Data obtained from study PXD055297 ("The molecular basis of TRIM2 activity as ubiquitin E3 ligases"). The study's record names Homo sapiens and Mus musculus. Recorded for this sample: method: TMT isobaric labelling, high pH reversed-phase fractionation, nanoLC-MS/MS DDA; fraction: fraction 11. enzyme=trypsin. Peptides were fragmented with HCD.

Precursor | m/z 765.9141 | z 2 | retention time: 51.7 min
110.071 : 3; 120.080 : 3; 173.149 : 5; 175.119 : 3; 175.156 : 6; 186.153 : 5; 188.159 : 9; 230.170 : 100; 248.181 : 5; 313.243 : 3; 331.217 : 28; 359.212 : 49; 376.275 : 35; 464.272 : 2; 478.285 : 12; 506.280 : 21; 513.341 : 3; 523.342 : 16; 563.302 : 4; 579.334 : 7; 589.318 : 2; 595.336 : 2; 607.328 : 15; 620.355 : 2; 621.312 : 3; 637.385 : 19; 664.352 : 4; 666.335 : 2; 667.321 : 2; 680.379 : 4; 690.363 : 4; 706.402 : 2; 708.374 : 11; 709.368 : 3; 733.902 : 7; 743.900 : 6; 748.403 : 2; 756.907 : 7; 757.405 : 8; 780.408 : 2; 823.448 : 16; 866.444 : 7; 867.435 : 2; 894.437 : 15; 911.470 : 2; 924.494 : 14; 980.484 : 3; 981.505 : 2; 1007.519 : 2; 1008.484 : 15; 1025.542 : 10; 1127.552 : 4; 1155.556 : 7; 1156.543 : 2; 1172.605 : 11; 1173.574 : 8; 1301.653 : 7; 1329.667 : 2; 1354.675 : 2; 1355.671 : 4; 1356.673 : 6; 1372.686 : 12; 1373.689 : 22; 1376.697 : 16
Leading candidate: (+229.16)-EFTTGENFK(+229.16), confident, 99%
Calculated mass: 1529.8132 Da | Matched intensity: 73% | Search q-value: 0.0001 | Neutral mass: 1529.814 Da | Stretches of unproven order: G5-E6
Fragment matches:
230.170 tag ion
359.212 b1
376.275 y1
331.217 a1
506.280 b2
637.385 y3
523.342 y2
823.448 y5
1008.484 b7
607.328 b3
894.437 b6
924.494 y6
478.285 a2
708.374 b4
1172.605 y8
1025.542 y7
757.405 prec-NH3 2+
756.907 prec-H2O 2+
1155.556 b8
579.334 a3
866.444 a6
680.379 a4
690.363 b4-H2O
1127.552 a8
980.484 a7
120.080 immonium F
620.355 y3-NH3
589.318 b3-H2O